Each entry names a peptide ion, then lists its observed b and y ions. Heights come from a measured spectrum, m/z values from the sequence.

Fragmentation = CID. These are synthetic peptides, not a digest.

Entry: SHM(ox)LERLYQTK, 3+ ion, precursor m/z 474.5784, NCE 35
(147.113,4) y1
(225.098,28) b2
(243.112,2) b4(2+)
(248.160,3) y2
(270.145,1) y4(2+)
(372.134,4) b3
(376.219,2) y3
(385.684,6) b6(2+)
(404.737,10) y6(2+)
(442.226,15) b7(2+)
(485.218,1) b4
(523.758,6) b8(2+)
(525.801,11) y8(2+)
(539.282,3) y4
(587.787,12) b9(2+)
(599.318,100) y9(2+)
(614.260,3) b5
(638.311,15) b10(2+)
(652.366,2) y5
(667.848,4) y10(2+)
(770.361,1) b6
(808.468,1) y6
(883.445,1) b7
(937.510,1) y7
(1046.509,1) b8
(1050.594,1) y8

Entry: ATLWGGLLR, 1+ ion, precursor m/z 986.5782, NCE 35
(286.176,3) b3
(288.203,7) y2
(401.287,13) y3
(458.309,44) y4
(472.255,23) b4
(515.330,57) y5
(529.277,28) b5
(586.298,34) b6
(699.382,93) b7
(701.409,100) y6
(812.466,49) b8
(814.493,67) y7
(915.541,17) y8

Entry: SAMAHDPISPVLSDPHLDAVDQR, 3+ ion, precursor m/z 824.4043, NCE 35
(249.610,1) b5(2+)
(259.140,1) y4(2+)
(290.117,2) b3
(294.659,1) y5(2+)
(303.178,40) y2
(307.124,1) b6(2+)
(352.172,1) y6(2+)
(361.154,1) b4
(408.714,1) y7(2+)
(412.192,1) b8(2+)
(418.204,3) y3
(477.244,6) y8(2+)
(498.213,10) b5
(504.234,4) b10(2+)
(517.273,5) y4
(525.770,88) y9(2+)
(553.769,4) b11(2+)
(583.283,2) y10(2+)
(588.310,22) y5
(610.311,4) b12(2+)
(613.240,32) b6
(683.341,11) y12(2+)
(703.337,20) y6
(710.293,6) b7
(711.340,12) b14(2+)
(781.402,28) y14(2+)
(816.421,21) y7
(828.396,2) b16(2+)
(881.460,3) y16(2+)
(884.938,15) b17(2+)
(910.409,11) b9
(929.987,78) y17(2+)
(942.451,15) b18(2+)
(953.480,5) y8
(977.970,24) b19(2+)
(987.500,28) y18(2+)
(1007.461,6) b10
(1027.504,12) b20(2+)
(1050.533,46) y9
(1056.029,16) y19(2+)
(1085.018,100) b21(2+)
(1091.548,7) y20(2+)
(1106.530,10) b11
(1149.047,5) b22(2+)
(1165.560,5) y10
(1192.587,2) y22(2+)
(1219.614,5) b12
(1252.592,10) y11
(1306.646,3) b13
(1365.676,3) y12
(1421.673,58) b14
(1464.744,1) y13
(1561.797,1) y14
(1761.913,1) y16
(1858.966,1) y17

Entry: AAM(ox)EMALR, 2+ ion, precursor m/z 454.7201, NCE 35
(143.081,2) b2
(175.119,7) y1
(288.203,12) y2
(290.117,8) b3
(310.165,1) y5(2+)
(359.240,17) y3
(383.683,100) y6(2+)
(419.159,22) b4
(419.202,22) y7(2+)
(490.281,15) y4
(550.200,7) b5
(619.323,38) y5
(621.237,9) b6
(734.321,9) b7
(766.359,18) y6
(837.396,1) y7

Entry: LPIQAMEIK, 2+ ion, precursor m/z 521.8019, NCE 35
(147.113,1) y1
(211.144,7) b2
(260.197,25) y2
(296.162,1) y5(2+)
(324.228,3) b3
(360.191,1) y6(2+)
(389.239,3) y3
(416.733,9) y7(2+)
(452.287,6) b4
(465.260,100) y8(2+)
(591.317,16) y5
(654.364,2) b6
(719.376,21) y6
(783.407,34) b7
(832.460,21) y7
(896.491,5) b8
(929.512,8) y8

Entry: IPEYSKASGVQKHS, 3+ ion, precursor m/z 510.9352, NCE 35
(186.106,1) y3(2+)
(211.144,3) b2
(243.109,7) y2
(250.135,1) y4(2+)
(328.180,1) y6(2+)
(340.187,2) b3
(371.204,1) y3
(371.696,3) y7(2+)
(407.214,3) y8(2+)
(438.727,4) b8(2+)
(467.237,44) b9(2+)
(471.262,3) y9(2+)
(499.262,11) y4
(514.778,1) y10(2+)
(516.772,1) b10(2+)
(590.282,2) b5
(596.309,19) y11(2+)
(598.331,1) y5
(644.848,21) b12(2+)
(655.352,2) y6
(660.831,49) y12(2+)
(709.357,100) y13(2+)
(713.378,3) b13(2+)
(718.377,2) b6
(742.384,2) y7
(789.414,1) b7
(813.421,1) y8
(876.446,1) b8
(933.468,1) b9
(941.516,1) y9
(1028.548,1) y10
(1032.536,1) b10
(1160.595,1) b11
(1288.690,1) b12